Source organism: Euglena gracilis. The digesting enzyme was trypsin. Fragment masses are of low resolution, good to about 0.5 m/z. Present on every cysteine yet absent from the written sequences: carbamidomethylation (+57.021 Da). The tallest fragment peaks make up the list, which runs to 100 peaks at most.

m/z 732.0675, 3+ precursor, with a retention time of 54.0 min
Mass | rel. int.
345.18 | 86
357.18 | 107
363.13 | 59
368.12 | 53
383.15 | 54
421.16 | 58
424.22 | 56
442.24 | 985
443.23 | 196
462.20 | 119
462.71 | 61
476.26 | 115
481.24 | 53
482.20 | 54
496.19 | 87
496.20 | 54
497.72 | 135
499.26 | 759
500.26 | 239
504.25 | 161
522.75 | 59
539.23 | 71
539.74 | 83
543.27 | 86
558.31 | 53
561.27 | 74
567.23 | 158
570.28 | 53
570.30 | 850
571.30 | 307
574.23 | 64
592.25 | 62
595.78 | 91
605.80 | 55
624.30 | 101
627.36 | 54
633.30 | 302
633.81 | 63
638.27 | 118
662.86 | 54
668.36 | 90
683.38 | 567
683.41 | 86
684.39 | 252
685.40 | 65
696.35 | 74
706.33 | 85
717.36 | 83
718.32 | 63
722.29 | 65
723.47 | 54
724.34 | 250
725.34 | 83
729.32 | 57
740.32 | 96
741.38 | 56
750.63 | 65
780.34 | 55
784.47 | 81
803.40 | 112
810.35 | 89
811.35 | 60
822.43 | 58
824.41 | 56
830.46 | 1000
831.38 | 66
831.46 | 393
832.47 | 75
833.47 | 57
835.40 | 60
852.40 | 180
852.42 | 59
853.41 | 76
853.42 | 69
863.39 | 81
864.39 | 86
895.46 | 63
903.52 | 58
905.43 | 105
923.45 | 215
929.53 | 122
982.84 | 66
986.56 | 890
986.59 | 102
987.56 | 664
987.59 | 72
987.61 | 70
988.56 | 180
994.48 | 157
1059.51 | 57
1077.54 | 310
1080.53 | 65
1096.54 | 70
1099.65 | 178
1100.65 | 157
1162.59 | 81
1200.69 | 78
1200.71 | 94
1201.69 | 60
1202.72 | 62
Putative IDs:
1. ITAAFGYQAATLGVFLAGPPTK 0.99
Mods: none
Theoretical neutral mass: 2193.1834 Da
Share of listed intensity explained: 61%
Bonds covered: 16 of 21
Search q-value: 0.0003
Source protein: Trans-2-enoyl-CoA reductase (TER, Q5EU90)
Location: 201-222
Measured neutral mass: 2193.181 Da
Residues the ladder does not order: I1-A4, P20-K22
Peak labels: {"345.18": "y3", "442.24": "y4", "499.26": "y5", "570.30": "y6", "683.38": "y7", "830.46": "y8", "929.53": "y9", "986.56": "y10", "1099.65": "y11", "1200.71": "y12", "357.18": "b4", "504.25": "b5", "561.27": "b6", "724.34": "b7", "852.40": "b8", "923.45": "b9", "994.48": "b10", "633.30": "b13²⁺", "424.22": "y4-H2O", "481.24": "y5-H2O", "482.20": "y5-NH3", "543.27": "b6-H2O", "706.33": "b7-H2O", "835.40": "b8-NH3", "905.43": "b9-H2O", "1077.54": "b11-H2O", "595.78": "b12-H2O²⁺", "624.30": "b13-H2O²⁺", "476.26": "a5", "443.23": "y4 M+1", "500.26": "y5 M+1", "571.30": "y6 M+1", "725.34": "b7 M+1", "831.38": "y8 M+1", "1100.65": "y11 M+1", "1201.69": "y12 M+1"}